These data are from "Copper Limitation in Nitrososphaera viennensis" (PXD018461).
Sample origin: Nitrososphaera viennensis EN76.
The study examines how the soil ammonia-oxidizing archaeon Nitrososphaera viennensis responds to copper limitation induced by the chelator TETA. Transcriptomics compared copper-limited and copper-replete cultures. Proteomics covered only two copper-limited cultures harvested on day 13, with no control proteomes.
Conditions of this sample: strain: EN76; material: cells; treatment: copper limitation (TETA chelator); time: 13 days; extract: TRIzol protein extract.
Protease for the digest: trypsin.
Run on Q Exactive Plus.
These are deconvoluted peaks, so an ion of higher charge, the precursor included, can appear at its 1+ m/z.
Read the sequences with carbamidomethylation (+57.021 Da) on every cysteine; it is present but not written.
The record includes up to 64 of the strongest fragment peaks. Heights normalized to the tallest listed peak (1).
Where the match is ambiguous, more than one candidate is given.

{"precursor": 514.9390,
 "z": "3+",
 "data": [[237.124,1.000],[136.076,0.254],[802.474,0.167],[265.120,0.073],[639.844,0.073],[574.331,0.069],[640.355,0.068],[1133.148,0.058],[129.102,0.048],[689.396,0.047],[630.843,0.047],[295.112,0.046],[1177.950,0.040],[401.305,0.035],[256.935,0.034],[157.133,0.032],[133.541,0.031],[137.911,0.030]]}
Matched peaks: 689.396 y5, 802.474 y6 +I, 574.331 y9(2+) +MTI, 639.844 y10(2+) +M, 265.120 b2 +TY, 129.102 y1-H2O, 630.843 y10-H2O(2+), 237.124 a2, 295.112 YM internal, 136.076 Imm-Y
Suggested sequence: TYMMTIIKEREK
Reliability: very likely, 90%
Mass error: +0.4 ppm
Source protein: RNA-binding protein (NVIE_028470, A0A060HUK8)
Position in protein: 61-72
Species: Nitrososphaera viennensis